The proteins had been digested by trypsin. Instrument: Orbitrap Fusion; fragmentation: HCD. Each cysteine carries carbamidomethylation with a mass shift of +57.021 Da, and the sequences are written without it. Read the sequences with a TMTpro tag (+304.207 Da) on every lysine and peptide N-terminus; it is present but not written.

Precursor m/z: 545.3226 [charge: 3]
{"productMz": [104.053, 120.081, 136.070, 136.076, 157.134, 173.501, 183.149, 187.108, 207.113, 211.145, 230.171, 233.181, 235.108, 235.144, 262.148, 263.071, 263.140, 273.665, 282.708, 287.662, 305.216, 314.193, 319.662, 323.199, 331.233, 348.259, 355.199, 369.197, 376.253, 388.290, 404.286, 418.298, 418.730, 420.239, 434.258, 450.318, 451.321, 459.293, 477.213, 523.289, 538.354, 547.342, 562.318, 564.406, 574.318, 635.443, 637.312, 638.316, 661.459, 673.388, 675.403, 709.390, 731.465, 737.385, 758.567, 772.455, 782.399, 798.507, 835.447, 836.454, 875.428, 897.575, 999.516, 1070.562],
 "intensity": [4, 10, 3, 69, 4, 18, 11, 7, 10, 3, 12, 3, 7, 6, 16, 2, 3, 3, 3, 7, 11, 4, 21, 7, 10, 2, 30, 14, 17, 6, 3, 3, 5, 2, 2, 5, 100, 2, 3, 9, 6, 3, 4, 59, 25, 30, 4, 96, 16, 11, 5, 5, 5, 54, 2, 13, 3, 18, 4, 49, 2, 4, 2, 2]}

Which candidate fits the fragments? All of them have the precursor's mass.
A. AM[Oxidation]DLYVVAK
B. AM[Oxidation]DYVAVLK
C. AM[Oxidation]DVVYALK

C, peptide AM[Oxidation]DVVYALK. Matched b and y ions per candidate: 4 for A, 7 for B and 13 for C.

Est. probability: 0.99
Interpreted peaks:
451.321: y1
564.406: y2
282.708: y2(2+)
635.443: y3
798.507: y4
897.575: y5
420.239: y8(3+)
376.253: b1
523.289: b2
638.316: b3
737.385: b4
836.454: b5
999.516: b6
1070.562: b7
459.293: b2-CH4SO
574.318: b3-CH4SO
673.388: b4-CH4SO
772.455: b5-CH4SO
348.259: a1
709.390: a4
207.113: internal-YA-CO
235.108: internal-YA
235.144: internal-VY-CO
263.071: internal-M[Oxidation]D
263.140: internal-VY
104.053: M immonium
136.076: Y immonium
305.216: whole tag